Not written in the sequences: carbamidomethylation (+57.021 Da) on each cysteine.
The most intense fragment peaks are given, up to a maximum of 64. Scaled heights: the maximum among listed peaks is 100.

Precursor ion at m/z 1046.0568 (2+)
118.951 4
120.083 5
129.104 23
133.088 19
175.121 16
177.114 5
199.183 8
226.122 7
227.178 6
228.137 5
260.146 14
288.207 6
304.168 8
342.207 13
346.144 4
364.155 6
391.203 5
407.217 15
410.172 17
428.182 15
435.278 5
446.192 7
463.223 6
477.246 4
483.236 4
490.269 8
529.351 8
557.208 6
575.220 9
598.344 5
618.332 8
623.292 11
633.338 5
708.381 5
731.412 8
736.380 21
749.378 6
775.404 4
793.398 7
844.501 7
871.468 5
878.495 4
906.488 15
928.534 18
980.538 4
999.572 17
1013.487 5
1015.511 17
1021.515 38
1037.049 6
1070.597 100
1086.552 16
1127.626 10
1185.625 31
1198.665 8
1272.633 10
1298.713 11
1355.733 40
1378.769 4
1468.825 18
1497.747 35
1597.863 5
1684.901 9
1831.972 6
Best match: MKFSELGLDPELLQSVER
Probability correct: 99%
Formula: C92H151N23O30S; Calculated monoisotopic mass: 2090.0718 Da; Mass error: +13.0 ppm; Explained intensity: 57%; Bonds covered: 15 of 17; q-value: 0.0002; From protein: DEAD-box ATP-dependent RNA helicase CshA (cshA, A0AAW9JPV5); Residues: 1-18; Measured neutral mass: 2090.099 Da
Peak identities: F immonium 120.08 | y_1 175.12 | int LL-CO 199.18 | int LL 227.18 | b_2 260.15 | y_2 304.17 | int FSE-H2O 346.14 | int FSE 364.16 | b_3 407.22 | y_4 490.27 | y_5 618.33 | b_5 623.29 | a_6 708.38 | y_6 731.41 | b_6 736.38 | b_7 793.40 | y_7 844.50 | a_8 878.50 | b_8 906.49 | y_17^2 980.54 | b_9 1021.52 | precursor-H2O^2 1037.05 | y_9 1070.60 | y_10 1185.63 | y_11 1298.71 | y_12 1355.73 | y_13 1468.83 | y_14 1597.86 | y_15 1684.90 | y_16 1831.97
Probable second peptide in the scan: ETNTM[+15.9949]PQWAGSSWYFLR/2 at m/z 1045.49, with y_2 288.21 | y_3 435.28 | b_4 446.19 | y_4 598.34 | y_8 1015.51 | y_9 1086.55 | y_10 1272.63 | y_12 1497.75

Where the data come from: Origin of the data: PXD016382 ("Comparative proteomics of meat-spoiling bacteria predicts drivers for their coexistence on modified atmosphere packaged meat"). Conditions of this sample: material: bacterial cells; medium: meat simulation medium; time: exponential growth phase. Digested with trypsin. Peptides were fragmented with HCD and the spectra were recorded on Q Exactive HF-X.